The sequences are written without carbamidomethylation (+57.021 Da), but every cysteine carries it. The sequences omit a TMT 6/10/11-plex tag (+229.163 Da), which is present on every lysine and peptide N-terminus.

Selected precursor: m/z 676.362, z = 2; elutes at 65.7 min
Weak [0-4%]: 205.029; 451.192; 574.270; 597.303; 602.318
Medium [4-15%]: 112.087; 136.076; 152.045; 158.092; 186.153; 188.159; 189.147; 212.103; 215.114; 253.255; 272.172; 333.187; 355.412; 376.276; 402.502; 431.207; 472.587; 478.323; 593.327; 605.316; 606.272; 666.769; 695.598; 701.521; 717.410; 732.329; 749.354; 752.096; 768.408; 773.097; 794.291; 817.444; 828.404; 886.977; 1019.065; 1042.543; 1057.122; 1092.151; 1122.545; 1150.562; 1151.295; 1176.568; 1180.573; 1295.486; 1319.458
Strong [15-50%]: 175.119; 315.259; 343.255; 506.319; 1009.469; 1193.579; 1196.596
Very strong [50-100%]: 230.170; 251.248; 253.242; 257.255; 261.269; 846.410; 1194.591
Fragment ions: 175.12 = y1, 333.19 = y3, 749.35 = y7, 846.41 = y8, 1009.47 = y9, 343.26 = b1, 506.32 = b2, 717.41 = b4, 158.09 = y1-NH3, 215.11 = y2-NH3, 732.33 = y7-NH3, 828.40 = y8-H2O, 315.26 = a1, 478.32 = a2, 112.09 = R-NH3 immonium, 136.08 = Y immonium, 230.17 = tag ion
Putative peptide: LYPNTSNTGR (99%)
PTMs: only the fixed ones
Elemental formula: C55[13C]4H95N16[15N]O19
Explained intensity: 32%
Bonds covered: 6 of 9

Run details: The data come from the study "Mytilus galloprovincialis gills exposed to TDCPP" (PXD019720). Derived from Mytilus galloprovincialis. The sample: run type: fraction series; material: gills; mixed conditions: control, solvent control (acetone) and TDCPP 10 µg/L at 7 and 28 days; extract: high pH reversed-phase peptide fraction; fraction: fraction 4. The digesting enzyme was trypsin. These spectra were measured on LTQ Orbitrap Elite.